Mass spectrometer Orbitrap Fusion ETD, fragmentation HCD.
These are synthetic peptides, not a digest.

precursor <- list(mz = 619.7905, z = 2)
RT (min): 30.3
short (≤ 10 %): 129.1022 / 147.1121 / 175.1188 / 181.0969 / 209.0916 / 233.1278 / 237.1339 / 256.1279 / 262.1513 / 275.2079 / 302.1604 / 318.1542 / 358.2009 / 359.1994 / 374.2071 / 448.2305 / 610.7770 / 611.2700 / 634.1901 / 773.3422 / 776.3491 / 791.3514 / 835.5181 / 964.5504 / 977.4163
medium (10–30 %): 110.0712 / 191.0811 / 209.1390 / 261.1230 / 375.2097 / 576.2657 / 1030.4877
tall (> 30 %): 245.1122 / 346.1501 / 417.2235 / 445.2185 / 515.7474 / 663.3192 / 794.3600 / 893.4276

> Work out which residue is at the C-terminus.
R, that is, arginine.

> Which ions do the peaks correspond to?
175.1188 = y1 +R; 262.1513 = y2 +S; 448.2305 = y3 +W; 663.3192 = y5 +SQ; 794.3600 = y6 +M; 893.4276 = y7 +V; 1030.4877 = y8 +H; 515.7474 = y8²⁺; 209.0916 = b2 +[Gln->pyro-Glu]-QP; 346.1501 = b3 +H; 445.2185 = b4 +V; 791.3514 = b7 +MSQ; 776.3491 = y6-H2O; 191.0811 = b2-H2O; 773.3422 = b7-H2O; 181.0969 = a2; 318.1542 = a3; 417.2235 = a4; 611.2700 = p-NH3²⁺; 209.1390 = HV-CO internal; 237.1339 = HV internal; 110.0712 = immonium H

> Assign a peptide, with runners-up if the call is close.
[Gln->pyro-Glu]-QPHVMSQWSR (99%)

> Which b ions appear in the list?
b2, b3, b4 and b7.